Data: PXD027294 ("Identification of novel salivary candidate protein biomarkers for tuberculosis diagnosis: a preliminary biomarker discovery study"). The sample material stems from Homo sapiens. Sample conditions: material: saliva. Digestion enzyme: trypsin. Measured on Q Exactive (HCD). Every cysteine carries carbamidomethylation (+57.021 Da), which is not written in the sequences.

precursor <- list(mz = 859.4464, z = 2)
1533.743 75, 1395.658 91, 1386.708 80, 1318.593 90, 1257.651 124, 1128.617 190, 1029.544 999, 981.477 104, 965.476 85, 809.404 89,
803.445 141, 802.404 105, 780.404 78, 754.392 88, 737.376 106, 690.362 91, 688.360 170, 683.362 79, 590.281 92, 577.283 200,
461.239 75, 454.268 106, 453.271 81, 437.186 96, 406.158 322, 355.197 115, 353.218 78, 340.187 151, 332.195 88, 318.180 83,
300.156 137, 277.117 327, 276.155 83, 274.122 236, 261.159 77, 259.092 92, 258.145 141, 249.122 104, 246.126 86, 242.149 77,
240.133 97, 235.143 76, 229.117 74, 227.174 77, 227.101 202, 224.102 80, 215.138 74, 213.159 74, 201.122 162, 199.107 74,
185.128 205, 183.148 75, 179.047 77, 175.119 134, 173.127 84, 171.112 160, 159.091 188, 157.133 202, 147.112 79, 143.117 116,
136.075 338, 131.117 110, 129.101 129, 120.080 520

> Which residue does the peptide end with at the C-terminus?
Lysine (K).

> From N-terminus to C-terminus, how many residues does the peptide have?
Its length is 15 residues.

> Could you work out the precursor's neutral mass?
First m/z − 1.00728, then × 2: 1716.878 Da.

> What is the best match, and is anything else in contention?
ALFEEVPELLTEAEK, probability 99%

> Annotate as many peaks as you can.
* 1029.544 = y9
* 120.080 = immonium F
* 406.158 = int. FEE
* 185.128 = b2
* 157.133 = a2
* 577.283 = y5
* 1128.617 = y10
* 340.187 = int. PEL
* 258.145 = y2-H2O
* 803.445 = y7
* 129.101 = y1-H2O
* 1257.651 = y11
* 590.281 = b5
* 690.362 = y6
* 332.195 = b3
* 276.155 = y2
* 453.271 = int. PELL
* 1386.708 = y12
* 147.112 = y1
* 683.362 = int. PELLTE
* 1533.743 = y13
* 461.239 = b4